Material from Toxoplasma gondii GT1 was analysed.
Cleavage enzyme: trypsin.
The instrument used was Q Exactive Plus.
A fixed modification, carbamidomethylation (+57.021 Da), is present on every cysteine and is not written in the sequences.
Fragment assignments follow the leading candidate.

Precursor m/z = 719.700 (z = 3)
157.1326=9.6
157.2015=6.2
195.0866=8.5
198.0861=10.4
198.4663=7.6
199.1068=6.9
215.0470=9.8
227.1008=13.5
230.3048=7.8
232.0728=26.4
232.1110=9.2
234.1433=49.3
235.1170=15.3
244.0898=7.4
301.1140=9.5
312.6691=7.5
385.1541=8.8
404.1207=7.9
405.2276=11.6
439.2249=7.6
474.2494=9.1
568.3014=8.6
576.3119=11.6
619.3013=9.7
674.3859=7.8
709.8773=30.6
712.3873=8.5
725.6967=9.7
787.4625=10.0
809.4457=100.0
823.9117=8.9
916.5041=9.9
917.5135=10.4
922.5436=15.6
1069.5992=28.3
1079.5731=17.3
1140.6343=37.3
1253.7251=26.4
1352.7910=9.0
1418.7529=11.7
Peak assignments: y2 +SK (234.1433) | y6 (712.3873) | y7 +P (809.4457) | y7²⁺ (405.2276) | y9 +FL (1069.5992) | y10 +A (1140.6343) | y11 +L (1253.7251) | y12 +V (1352.7910) | b2 +AC (232.0728) | b4 +GD (404.1207) | internal PH (235.1170) | internal DQ (244.0898) | internal GDQ (301.1140) | internal PHILD (576.3119)
Suggested sequence: ACGDQLCVLAFLPHILDSK (0.99)
PTMs: only the fixed ones | Theoretical neutral mass: 2156.0758 Da | Explained intensity: 56% | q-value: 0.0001 | Source protein: protein disulfide-isomerase (TGGT1_249270, S7V0F2) | Position in protein: 416-434 | Protein's organism: Toxoplasma gondii
Likely co-fragmented peptide: HGEEGSRPTGTKPLQALATQDPELYELLREEK [z=5] - b2 (195.0866) | y6 (787.4625) | y7 (916.5041) | y8 (1079.5731) | y11 (1418.7529)